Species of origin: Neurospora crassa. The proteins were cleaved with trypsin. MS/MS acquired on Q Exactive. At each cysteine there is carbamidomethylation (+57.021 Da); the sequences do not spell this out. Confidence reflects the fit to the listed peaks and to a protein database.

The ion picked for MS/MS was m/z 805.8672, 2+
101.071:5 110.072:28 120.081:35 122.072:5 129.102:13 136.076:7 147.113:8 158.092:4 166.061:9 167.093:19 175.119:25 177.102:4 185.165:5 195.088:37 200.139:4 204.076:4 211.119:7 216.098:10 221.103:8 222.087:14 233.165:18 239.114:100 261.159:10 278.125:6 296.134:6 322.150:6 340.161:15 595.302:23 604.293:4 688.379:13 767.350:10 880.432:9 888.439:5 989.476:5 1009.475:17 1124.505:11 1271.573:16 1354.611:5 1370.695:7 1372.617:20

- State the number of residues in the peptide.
  Length: 13 residues.

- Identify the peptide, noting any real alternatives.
  * THTFDEIGDCFIR (very strong, 99%)

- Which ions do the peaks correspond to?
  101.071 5 ?
110.072 28 imm H
120.081 35 imm F
122.072 5 ?
129.102 13 ?
136.076 7 ?
147.113 8 ?
158.092 4 y(1)-NH3
166.061 9 ?
167.093 19 ?
175.119 25 y(1)
177.102 4 ?
185.165 5 ?
195.088 37 ?
200.139 4 ?
204.076 4 ?
211.119 7 a(2)
216.098 10 ?
221.103 8 b(2)-H2O
222.087 14 ?
233.165 18 int FI-CO
239.114 100 b(2)
261.159 10 int FI
278.125 6 ?
296.134 6 ?
322.150 6 b(3)-H2O
340.161 15 b(3)
595.302 23 y(4)
604.293 4 ?
688.379 13 ?
767.350 10 y(6)
880.432 9 y(7)
888.439 5 ?
989.476 5 ?
1009.475 17 y(8)
1124.505 11 y(9)
1271.573 16 y(10)
1354.611 5 y(11)-H2O
1370.695 7 ?
1372.617 20 y(11)